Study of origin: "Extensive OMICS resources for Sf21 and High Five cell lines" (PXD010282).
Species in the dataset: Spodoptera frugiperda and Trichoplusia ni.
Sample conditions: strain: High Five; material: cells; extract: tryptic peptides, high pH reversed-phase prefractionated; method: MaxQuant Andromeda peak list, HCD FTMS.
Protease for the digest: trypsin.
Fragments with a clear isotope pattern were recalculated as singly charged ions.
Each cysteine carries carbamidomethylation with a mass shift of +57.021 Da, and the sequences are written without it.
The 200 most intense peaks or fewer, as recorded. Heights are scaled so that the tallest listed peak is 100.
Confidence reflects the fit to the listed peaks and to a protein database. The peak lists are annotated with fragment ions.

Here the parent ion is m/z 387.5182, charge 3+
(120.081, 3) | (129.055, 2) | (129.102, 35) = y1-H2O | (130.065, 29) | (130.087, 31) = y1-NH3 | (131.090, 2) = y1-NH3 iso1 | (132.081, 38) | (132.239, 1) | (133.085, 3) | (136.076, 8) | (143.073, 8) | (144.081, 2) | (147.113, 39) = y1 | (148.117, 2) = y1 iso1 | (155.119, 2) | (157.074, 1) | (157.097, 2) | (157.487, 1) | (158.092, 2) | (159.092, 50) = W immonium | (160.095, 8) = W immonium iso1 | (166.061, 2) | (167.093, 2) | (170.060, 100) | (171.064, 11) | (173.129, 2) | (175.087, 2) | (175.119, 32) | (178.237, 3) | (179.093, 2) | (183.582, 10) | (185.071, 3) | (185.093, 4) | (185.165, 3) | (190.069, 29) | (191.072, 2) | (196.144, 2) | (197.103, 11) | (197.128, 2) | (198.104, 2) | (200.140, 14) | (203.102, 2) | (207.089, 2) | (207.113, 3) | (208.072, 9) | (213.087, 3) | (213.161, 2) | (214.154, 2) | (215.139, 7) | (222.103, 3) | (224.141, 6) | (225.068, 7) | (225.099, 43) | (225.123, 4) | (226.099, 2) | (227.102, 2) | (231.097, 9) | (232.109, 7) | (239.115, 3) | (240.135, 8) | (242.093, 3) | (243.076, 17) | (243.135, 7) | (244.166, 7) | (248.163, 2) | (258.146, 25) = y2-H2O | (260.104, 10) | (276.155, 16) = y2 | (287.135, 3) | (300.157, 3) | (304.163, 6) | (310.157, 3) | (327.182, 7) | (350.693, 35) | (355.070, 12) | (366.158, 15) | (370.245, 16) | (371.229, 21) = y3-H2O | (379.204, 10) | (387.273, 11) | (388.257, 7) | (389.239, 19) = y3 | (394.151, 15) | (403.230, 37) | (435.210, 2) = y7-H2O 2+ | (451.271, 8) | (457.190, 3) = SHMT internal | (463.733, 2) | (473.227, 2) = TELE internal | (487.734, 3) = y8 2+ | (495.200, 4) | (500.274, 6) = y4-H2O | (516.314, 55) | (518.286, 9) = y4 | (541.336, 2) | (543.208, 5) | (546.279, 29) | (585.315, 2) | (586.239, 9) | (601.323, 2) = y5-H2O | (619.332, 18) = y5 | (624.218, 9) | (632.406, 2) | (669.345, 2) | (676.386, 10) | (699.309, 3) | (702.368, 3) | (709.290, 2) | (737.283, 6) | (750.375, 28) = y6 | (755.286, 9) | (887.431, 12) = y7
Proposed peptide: WSHMTELEK
Certainty: 0.99
Alternative assignments: none in contention
Formula: C51H77N13O16S | Calculated monoisotopic mass: 1159.5332 Da | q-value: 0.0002 | Neutral mass: 1159.533 Da